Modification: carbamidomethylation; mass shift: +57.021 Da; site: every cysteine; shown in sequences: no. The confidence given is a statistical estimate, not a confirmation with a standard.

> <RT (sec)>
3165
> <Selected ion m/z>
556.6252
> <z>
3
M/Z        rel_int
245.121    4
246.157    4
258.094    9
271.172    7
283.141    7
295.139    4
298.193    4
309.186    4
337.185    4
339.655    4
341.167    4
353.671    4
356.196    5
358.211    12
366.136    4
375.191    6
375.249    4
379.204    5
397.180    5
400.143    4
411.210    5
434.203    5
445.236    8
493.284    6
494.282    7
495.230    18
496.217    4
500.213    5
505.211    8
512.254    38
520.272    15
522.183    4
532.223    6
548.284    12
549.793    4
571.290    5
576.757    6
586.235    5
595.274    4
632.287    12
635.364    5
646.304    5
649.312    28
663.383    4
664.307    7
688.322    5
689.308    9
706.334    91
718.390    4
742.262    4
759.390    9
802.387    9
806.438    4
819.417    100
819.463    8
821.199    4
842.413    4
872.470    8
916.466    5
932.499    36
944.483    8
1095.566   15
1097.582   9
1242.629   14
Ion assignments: 246.157 -> y2; 375.191 -> y3; 512.254 -> y4; 649.312 -> y5; 706.334 -> y6; 353.671 -> y6^2; 819.417 -> y7; 932.499 -> y8; 1095.566 -> y9; 548.284 -> y9^2; 1242.629 -> y10; 495.230 -> y4-NH3; 632.287 -> y5-NH3; 688.322 -> y6-H2O; 689.308 -> y6-NH3; 802.387 -> y7-NH3; 295.139 -> b3-H2O; 358.211 -> PLF internal
Peptide call: NTPLFYIIGHHEAR (0.99)
Modified residues: none
Monoisotopic mass: 1666.8580 Da
Backbone bonds with an ion: 9 of 13
From protein: Vitellogenin-like (LOC113039917, A0A6P6J7E6)
Location: 994-1007
Stretches of unproven order: N1-L4, A13-R14

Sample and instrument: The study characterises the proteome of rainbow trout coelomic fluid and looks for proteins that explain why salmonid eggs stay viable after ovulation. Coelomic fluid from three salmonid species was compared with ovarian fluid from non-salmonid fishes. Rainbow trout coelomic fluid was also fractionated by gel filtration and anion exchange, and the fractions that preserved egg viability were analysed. For digestion, trypsin was used. Acquisition instrument: timsTOF Pro.